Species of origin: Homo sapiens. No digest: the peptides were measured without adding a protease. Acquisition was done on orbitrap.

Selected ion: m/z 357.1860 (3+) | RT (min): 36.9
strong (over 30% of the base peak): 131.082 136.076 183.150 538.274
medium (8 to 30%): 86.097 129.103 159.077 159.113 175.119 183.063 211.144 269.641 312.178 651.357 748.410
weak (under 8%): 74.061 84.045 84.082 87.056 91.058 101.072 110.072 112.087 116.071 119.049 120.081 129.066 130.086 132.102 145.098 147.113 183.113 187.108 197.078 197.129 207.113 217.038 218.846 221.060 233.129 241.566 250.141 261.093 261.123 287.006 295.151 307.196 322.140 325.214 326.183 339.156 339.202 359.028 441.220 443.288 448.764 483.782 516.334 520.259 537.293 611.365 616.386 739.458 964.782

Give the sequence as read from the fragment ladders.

The neutral mass calculated from the precursor m/z 357.1860 and charge 3+ is 1068.536 Da.

y-ion series, C-terminus onward, starting at 19.018 (water plus a proton):
y1 175.119: +156.101 = R
y2 312.178: +137.059 = H
y3 441.220: +129.042 = E
y4 538.274: +97.054 = P
y5 651.357: +113.083 = L/I
y6 748.410: +97.053 = P
Taking the last y ion from MH+ leaves 321.13 = an open gap

b series | from N-terminus | start H+ (1.007):
b2 159.077: +158.070 = a gap that could be A + S, or G + T
b3 322.140: +163.063 = Y

These singly charged ions give only part of the sequence: (158.070 Da)YPLPEHR. Leu and Ile weigh the same, so both are written L.

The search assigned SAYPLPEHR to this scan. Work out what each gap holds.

158.070 Da is SA, whose residues add up to 158.069.
The whole peptide comes to 1068.535 Da, against 1068.536 measured.

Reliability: 0.99
Assignments:
84.05: immonium E-H2O
86.10: immonium L/I
110.07: immonium H
112.09: immonium R-NH3
131.08: a2
136.08: immonium Y
159.08: b2
175.12: y1
183.15: int PL-CO
211.14: int PL
233.13: int YP-CO
250.14: y6+++
261.12: int YP
269.64: y4++
295.15: y2-NH3
312.18: y2
322.14: b3
326.18: y5++
441.22: y3
520.26: y4-H2O
538.27: y4
651.36: y5
748.41: y6